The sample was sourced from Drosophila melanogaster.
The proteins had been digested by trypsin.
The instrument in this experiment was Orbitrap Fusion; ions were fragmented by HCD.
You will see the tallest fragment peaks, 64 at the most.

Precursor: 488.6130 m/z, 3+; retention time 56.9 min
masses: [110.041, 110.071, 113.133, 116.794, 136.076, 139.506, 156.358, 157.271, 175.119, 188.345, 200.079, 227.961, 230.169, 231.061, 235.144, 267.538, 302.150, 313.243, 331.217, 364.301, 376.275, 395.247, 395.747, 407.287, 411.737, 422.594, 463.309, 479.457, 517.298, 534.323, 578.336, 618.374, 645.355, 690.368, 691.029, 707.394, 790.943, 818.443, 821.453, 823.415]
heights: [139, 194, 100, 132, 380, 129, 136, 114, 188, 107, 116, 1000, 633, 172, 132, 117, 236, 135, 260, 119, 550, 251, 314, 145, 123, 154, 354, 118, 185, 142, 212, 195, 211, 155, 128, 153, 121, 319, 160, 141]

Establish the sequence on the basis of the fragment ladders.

Converting the precursor at m/z 488.6130 (3+) to neutral mass gives 1462.817 Da.

Stepping through the y ions from the C-terminus, beginning from water plus a proton (19.018):
y1 376.275: +357.257 = K(+229.16)
y2 463.309: +87.034 = S
y3 578.336: +115.027 = D
Remainder from the last y ion to MH+: 885.49 = a stretch of undetermined residues

b-ion ladder, read starting at the N-terminus, from a single proton (1.007):
b1 331.217: +330.210 = T with the terminal +229.16
b2 517.298: +186.081 = W
b3 645.355: +128.057 = Q

Joining the ladders at b 645.355 and y 578.336: 241.14 = possibly L/I + Q

These singly charged ions give only part of the sequence: (tmt)-TWQ(241.14 Da)DSK(tmt).

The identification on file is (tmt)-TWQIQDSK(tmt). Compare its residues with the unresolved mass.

241.14: IQ, 241.143 by calculation
Total: 1462.819 Da calculated, 1462.817 Da from the precursor.

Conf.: confident, 99%
Assigned peaks:
mz,ion
376.275,y1
463.309,y2
578.336,y3
331.217,b1
517.298,b2
645.355,b3
230.169,intact tag